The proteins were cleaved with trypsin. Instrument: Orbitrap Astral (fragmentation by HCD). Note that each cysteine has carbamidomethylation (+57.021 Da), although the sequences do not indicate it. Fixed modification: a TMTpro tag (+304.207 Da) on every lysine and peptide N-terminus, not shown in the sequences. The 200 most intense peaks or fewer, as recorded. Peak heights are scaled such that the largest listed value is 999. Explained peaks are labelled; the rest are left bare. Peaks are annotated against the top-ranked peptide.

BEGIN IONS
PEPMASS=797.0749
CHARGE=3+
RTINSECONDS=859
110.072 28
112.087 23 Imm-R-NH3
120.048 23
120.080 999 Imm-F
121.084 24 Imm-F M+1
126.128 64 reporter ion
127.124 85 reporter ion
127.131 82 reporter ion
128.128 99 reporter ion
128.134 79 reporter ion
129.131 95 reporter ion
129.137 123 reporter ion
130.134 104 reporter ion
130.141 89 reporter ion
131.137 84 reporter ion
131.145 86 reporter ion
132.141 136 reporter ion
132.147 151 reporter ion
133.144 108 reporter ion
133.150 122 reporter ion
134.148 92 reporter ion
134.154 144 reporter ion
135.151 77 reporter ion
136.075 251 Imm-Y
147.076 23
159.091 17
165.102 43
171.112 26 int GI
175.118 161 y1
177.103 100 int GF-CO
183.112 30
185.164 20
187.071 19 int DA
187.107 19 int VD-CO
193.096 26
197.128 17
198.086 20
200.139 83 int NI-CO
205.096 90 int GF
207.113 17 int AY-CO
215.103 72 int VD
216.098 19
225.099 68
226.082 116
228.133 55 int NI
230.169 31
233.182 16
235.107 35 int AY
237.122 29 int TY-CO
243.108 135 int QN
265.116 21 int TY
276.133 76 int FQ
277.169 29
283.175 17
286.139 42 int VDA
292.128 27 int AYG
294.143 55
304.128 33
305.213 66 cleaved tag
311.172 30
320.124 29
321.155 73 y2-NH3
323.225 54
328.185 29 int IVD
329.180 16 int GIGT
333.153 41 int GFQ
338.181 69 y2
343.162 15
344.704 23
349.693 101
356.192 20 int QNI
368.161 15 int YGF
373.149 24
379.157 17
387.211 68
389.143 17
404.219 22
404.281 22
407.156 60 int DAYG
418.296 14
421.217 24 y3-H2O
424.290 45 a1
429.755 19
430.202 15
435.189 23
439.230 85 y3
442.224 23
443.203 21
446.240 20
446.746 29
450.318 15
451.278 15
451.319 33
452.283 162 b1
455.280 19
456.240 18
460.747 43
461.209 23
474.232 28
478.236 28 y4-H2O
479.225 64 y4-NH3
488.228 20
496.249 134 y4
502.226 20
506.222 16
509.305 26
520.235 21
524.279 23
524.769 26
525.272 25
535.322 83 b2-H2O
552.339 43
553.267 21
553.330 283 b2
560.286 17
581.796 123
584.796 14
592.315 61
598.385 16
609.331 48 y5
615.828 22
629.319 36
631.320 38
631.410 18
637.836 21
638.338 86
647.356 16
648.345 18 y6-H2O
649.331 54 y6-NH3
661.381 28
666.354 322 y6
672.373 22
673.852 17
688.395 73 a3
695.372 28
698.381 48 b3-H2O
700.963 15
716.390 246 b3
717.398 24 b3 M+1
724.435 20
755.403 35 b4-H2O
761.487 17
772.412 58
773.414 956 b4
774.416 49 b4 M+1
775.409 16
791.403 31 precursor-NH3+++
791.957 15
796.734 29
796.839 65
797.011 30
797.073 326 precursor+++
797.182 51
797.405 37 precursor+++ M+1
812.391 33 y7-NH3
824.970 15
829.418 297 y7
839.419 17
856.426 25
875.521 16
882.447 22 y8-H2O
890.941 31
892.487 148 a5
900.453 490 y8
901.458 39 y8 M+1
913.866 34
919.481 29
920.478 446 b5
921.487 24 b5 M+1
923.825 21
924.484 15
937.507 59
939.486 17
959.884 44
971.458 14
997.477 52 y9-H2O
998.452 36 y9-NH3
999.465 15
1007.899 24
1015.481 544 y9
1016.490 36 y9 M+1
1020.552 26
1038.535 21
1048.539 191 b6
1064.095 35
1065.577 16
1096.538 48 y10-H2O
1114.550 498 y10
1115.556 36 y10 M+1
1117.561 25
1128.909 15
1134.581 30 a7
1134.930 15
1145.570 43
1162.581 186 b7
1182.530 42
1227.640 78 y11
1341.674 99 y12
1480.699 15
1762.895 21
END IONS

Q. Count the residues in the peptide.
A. Number of residues: 18.

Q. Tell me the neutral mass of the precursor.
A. The expression (m/z − 1.00728) × 3 evaluates to 2388.203 Da.

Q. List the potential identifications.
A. FTYGFQNIVDAYGIGTYR (almost certain)

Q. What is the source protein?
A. V-type proton ATPase 116 kDa subunit a 1 (ATP6V0A1, Q93050), residues 370 to 387.

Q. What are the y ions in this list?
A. y1, y2, y3, y4, y5, y6, y7, y8, y9, y10, y11 and y12.

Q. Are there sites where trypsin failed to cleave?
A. There are none.

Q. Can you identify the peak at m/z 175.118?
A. The ion y1 accounts for m/z 175.118: the last residue (R), charge 1+.